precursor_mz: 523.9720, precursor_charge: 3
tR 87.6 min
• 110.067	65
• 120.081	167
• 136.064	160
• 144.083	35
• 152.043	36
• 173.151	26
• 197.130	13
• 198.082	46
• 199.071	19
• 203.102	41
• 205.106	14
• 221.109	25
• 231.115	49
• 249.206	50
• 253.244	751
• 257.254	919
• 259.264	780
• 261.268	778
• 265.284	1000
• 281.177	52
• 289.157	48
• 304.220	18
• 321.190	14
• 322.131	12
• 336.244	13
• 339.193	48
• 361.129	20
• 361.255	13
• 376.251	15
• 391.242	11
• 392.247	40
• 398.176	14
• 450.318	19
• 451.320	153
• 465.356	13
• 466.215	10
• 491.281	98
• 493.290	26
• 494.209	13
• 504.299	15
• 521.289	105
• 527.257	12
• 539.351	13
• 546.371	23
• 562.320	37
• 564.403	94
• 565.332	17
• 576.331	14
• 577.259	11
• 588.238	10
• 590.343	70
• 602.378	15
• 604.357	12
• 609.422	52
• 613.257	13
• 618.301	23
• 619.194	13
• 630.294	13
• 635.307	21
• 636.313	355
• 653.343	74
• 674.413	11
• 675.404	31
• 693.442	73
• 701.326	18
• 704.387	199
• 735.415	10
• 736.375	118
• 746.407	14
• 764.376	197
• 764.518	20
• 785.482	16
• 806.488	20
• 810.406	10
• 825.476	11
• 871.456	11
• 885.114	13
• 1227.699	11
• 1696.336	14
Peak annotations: b1+ (392.247), y1+ (451.320), a2+ (493.290), b2+ (521.289), y2+ (564.403), b3-H2O+ (618.301), b3+ (636.313), y3+ (693.442), a4+ (736.375), b4+ (764.376)
Candidates, best first: {"(+304.21)-SEDQIELK(+304.21)": "strong, 90%"}
Modifications: a TMTpro tag on the N-terminus and a TMTpro tag on K8
Theoretical neutral mass: 1568.8907 Da
Precursor error: +2.2 ppm
Explained intensity: 16%
Bond coverage: 7 of 7
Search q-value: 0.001
Neutral mass: 1568.894 Da

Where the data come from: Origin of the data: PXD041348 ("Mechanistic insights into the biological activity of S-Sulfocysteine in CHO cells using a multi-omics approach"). The sample was obtained from Cricetulus griseus. Experimental condition: run type: fraction series; strain: CHO-K1 GS; material: cells; extract: tryptic peptides, high pH reversed-phase fraction; fraction: fraction 1. Proteins were subjected to digestion with trypsin. Mass spectrometer used: timsTOF Pro.